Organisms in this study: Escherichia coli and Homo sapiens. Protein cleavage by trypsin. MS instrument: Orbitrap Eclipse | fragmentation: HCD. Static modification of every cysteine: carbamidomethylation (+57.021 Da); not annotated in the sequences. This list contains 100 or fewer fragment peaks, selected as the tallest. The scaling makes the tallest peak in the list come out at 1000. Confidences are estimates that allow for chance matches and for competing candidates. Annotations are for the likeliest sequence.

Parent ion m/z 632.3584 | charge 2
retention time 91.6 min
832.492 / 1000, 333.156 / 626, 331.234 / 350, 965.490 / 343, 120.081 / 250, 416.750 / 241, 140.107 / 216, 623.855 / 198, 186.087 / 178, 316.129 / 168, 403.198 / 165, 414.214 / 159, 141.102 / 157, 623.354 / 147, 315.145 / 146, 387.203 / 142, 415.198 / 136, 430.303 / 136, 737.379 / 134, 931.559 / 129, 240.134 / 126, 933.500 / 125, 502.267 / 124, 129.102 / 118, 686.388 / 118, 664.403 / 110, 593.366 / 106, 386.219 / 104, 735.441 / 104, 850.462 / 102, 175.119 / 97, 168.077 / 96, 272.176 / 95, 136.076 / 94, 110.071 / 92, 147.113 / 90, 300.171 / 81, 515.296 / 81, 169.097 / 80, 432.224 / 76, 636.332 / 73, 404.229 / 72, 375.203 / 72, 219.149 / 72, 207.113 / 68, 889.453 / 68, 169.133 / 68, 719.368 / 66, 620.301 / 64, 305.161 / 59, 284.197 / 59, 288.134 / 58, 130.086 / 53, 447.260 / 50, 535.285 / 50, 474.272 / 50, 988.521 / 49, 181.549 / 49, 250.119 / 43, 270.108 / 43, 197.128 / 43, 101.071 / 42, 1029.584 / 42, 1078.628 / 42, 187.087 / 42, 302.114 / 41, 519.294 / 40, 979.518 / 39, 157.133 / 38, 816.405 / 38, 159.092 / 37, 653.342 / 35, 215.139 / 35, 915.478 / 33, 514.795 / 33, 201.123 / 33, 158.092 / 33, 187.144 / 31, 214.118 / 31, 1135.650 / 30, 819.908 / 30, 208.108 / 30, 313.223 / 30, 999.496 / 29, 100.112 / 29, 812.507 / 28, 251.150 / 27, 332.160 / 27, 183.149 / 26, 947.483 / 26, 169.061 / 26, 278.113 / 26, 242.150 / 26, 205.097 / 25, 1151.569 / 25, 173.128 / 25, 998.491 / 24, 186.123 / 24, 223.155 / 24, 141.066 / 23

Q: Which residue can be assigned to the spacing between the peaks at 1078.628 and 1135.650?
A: Difference 57.022, in line with glycine (G) (residue mass 57.021).

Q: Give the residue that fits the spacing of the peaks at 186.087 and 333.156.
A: The observed gap, 147.069, agrees with the residue mass of phenylalanine (F), 147.068.

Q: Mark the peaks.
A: y1 (147.113) | y2 (331.234) | y3 (430.303) | y4 (593.366) | y5 (664.403) | y6 (735.441) | y7 (832.492) | y7 2+ (416.750) | y8 (931.559) | y9 (1078.628) | y10 (1135.650) | b2 (186.087) | b3 (333.156) | b4 (432.224) | y1-H2O (129.102) | y1-NH3 (130.086) | y2-H2O (313.223) | b2-H2O (168.077) | b2-NH3 (169.061) | b3-H2O (315.145) | b3-NH3 (316.129) | b4-H2O (414.214) | b4-NH3 (415.198) | b7-H2O (653.342) | b8-H2O (816.405) | b9-H2O (915.478) | a1 (101.071) | a2 (158.092) | a3 (305.161) | a4 (404.229) | precursor-H2O 2+ (623.354) | int PA-CO (141.102) | int PA (169.097) | int VP-CO (169.133) | int VP (197.128) | int GF (205.097) | int PAA (240.134) | int VK(+56.03) (284.197) | int PAAY (403.198) | int YVK(+56.03) (447.260) | int PAAYV (502.267) | int PAAYVK(+56.03) (686.388) | imm F (120.081) | imm Y (136.076) | precursor-H2O 2+ M+1 (623.855)

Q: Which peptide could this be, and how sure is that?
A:
1) QGFVPAAYVK(+56.03)K, probability 90%

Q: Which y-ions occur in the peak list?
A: y1, y2, y3, y4, y5, y6, y7, y8, y9 and y10.

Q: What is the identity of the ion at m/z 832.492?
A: Identity of m/z 832.492: y7 - the last 7 residues (PAAYVKK), charge 1+.

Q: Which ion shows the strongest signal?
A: The ion at m/z 832.492 is y7, corresponding to the last 7 residues (PAAYVKK), charge 1+.

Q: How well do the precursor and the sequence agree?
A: The deviation from the calculated m/z of 632.3584 is 0.0 ppm.